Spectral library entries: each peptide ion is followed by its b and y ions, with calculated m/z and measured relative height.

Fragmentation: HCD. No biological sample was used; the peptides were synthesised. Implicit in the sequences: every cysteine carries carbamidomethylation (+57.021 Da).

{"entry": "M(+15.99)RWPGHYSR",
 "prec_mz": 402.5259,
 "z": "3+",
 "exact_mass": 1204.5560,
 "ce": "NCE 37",
 "peak_list": {"175.119": [100, "y(1)"], "262.151": [36, "y(2)"], "281.640": [22, "y(4)++"], "304.144": [14, "b(2)"], "358.677": [7, "y(6)++"], "425.214": [89, "y(3)"], "490.223": [11, "b(3)"], "562.273": [25, "y(4)"], "619.295": [23, "y(5)"], "644.297": [10, "b(5)"], "716.347": [12, "y(6)"]}}

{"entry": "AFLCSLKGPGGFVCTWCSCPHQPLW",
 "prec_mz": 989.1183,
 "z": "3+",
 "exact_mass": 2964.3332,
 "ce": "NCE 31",
 "peak_list": {"205.097": [42, "y(1)"], "219.113": [98, "b(2)"], "318.181": [14, "y(2)"], "332.197": [42, "b(3)"], "415.234": [43, "y(3)"], "492.228": [24, "b(4)"], "543.293": [24, "y(4)"], "544.781": [8, "b(11)++"], "618.316": [12, "b(12)++"], "680.352": [21, "y(5)"], "692.344": [36, "b(6)"], "777.404": [100, "y(6)"], "877.460": [27, "b(8)"], "937.435": [35, "y(7)"], "1024.467": [76, "y(8)"], "1088.556": [27, "b(11)"], "1184.498": [67, "y(9)"], "1235.624": [51, "b(12)"], "1334.693": [52, "b(13)"], "1370.577": [34, "y(10)"], "1471.625": [21, "y(11)"]}}

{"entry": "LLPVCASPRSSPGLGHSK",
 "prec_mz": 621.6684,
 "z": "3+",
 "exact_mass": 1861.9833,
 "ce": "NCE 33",
 "peak_list": {"147.113": [5, "y(1)"], "227.175": [14, "b(2)"], "234.145": [8, "y(2)"], "348.195": [1, "y(7)++"], "371.204": [6, "y(3)"], "428.225": [5, "y(4)"], "561.804": [4, "y(11)++"], "605.320": [11, "y(12)++"], "640.839": [19, "y(13)++"], "695.383": [5, "y(7)"], "720.854": [97, "y(14)++"], "770.388": [39, "y(15)++"], "818.915": [100, "y(16)++"], "875.457": [1, "y(17)++"], "1122.601": [1, "y(11)"], "1280.671": [2, "y(13)"]}}

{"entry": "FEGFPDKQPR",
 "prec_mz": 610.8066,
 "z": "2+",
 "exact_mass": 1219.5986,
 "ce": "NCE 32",
 "peak_list": {"175.119": [4, "y(1)"], "272.172": [7, "y(2)"], "277.118": [29, "b(2)"], "334.140": [41, "b(3)"], "370.706": [29, "y(6)++"], "400.230": [4, "y(3)"], "444.240": [5, "y(7)++"], "472.751": [11, "y(8)++"], "481.208": [2, "b(4)"], "528.325": [27, "y(4)"], "537.272": [9, "y(9)++"], "643.352": [9, "y(5)"], "740.405": [100, "y(6)"], "887.473": [5, "y(7)"], "944.495": [35, "y(8)"], "949.441": [1, "b(8)"], "1073.537": [4, "y(9)"]}}

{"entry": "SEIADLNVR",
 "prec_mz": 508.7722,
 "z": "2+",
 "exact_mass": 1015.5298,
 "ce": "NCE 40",
 "peak_list": {"175.119": [32, "y(1)"], "217.082": [98, "b(2)"], "251.161": [1, "y(4)++"], "274.187": [8, "y(2)"], "330.166": [6, "b(3)"], "388.230": [12, "y(3)"], "401.203": [1, "b(4)"], "501.314": [100, "y(4)"], "516.230": [1, "b(5)"], "616.341": [47, "y(5)"], "687.378": [91, "y(6)"], "800.462": [42, "y(7)"], "929.505": [1, "y(8)"]}}

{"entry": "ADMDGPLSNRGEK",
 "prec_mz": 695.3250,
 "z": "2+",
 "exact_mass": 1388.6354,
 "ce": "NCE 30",
 "peak_list": {"147.113": [20, "y(1)"], "187.071": [16, "b(2)"], "276.155": [8, "y(2)"], "318.112": [6, "b(3)"], "333.177": [4, "y(3)"], "433.139": [8, "b(4)"], "450.749": [12, "y(8)++"], "479.259": [100, "y(9)++"], "490.160": [5, "b(5)"], "536.773": [16, "y(10)++"], "602.293": [63, "y(11)++"], "603.321": [12, "y(5)"], "622.272": [4, "b(12)++"], "659.806": [15, "y(12)++"], "690.353": [31, "y(6)"], "700.297": [4, "b(7)"], "803.437": [7, "y(7)"], "900.490": [33, "y(8)"], "957.511": [52, "y(9)"], "1057.473": [6, "b(10)"], "1072.538": [26, "y(10)"], "1114.495": [4, "b(11)"], "1203.579": [4, "y(11)"], "1243.537": [9, "b(12)"]}}

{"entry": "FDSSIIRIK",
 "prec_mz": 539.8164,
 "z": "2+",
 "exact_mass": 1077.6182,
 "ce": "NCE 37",
 "peak_list": {"147.113": [6, "y(1)"], "260.197": [5, "y(2)"], "263.103": [52, "b(2)"], "321.737": [4, "y(5)++"], "350.135": [6, "b(3)"], "365.253": [5, "y(6)++"], "408.769": [10, "y(7)++"], "410.222": [1, "b(7)++"], "416.298": [19, "y(3)"], "437.167": [2, "b(4)"], "466.282": [5, "y(8)++"], "529.382": [51, "y(4)"], "550.251": [1, "b(5)"], "642.466": [35, "y(5)"], "729.498": [40, "y(6)"], "816.530": [100, "y(7)"], "819.436": [5, "b(7)"], "931.557": [51, "y(8)"]}}

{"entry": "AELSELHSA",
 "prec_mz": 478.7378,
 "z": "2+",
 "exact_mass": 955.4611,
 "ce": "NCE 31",
 "peak_list": {"201.087": [100, "b(2)"], "314.146": [45, "y(3)"], "322.156": [6, "y(6)++"], "427.230": [9, "y(4)"], "556.273": [13, "y(5)"], "643.305": [54, "y(6)"], "756.389": [48, "y(7)"]}}